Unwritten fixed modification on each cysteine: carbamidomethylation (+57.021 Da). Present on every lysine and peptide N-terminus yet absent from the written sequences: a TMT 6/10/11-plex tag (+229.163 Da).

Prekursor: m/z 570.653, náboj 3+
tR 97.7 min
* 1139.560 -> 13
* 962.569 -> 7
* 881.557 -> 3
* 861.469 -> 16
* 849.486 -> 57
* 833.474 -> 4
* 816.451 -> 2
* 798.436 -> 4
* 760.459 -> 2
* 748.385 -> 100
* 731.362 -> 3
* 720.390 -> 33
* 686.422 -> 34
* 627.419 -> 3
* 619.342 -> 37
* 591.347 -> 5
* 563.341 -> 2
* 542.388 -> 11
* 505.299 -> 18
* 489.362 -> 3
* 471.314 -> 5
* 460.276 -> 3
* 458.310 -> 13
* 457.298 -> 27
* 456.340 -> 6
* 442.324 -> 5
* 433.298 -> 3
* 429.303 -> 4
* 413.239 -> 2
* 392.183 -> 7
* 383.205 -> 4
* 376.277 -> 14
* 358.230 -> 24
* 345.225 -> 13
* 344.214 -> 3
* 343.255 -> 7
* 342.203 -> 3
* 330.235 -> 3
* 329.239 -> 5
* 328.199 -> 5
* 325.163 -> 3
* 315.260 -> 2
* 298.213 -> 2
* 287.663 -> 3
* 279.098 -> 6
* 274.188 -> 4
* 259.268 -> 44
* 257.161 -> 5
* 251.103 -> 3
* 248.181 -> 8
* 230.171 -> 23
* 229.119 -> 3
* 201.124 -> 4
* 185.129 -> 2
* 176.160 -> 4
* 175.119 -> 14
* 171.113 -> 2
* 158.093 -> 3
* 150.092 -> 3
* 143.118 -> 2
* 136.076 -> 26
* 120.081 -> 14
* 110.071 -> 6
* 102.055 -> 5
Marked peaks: y_1 (175.119), y_2 (274.188), y_3 (345.225), y_4 (458.310), y_6 (686.422), y_7 (849.486), y_8 (962.569), b_1 (358.230), b_2 (505.299), b_3 (619.342), b_4 (748.385), b_5 (861.469), b_7 (1139.560), y_1-NH3 (158.093), y_2-NH3 (257.161), y_3-NH3 (328.199), b_4-NH3 (731.362), a_1 (330.235), a_3 (591.347), a_4 (720.390), a_5 (833.474), internal AV-CO (143.118), internal AV (171.113), internal LA (185.129), internal DL-CO (201.124), internal DL (229.119), internal YD-CO (251.103), internal YD (279.098), internal LLA (298.213), internal DLL (342.203), internal IYD (392.183), internal DLLA (413.239), immonium E (102.055), immonium F (120.081), immonium Y (136.076), whole tag (230.171)
Assignment: QFNEIYDLLAVR
P(correct): 99%
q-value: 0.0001; Source protein: GTP pyrophosphokinase (relA, O54408); Position in protein: 258-269; Observed mass: 1708.937 Da

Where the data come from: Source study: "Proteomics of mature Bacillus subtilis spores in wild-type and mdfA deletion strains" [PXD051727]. In terms of species, the sample is from Bacillus subtilis PY79. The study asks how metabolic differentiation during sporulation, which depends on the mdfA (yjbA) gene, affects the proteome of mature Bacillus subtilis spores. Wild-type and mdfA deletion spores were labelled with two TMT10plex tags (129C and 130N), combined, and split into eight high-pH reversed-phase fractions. Sample conditions: strain: PY79; material: mature spores; extract: high pH reversed-phase peptide fraction; fraction: 5. The proteins underwent trypsin digestion. Measurements were performed with Orbitrap Fusion as the instrument.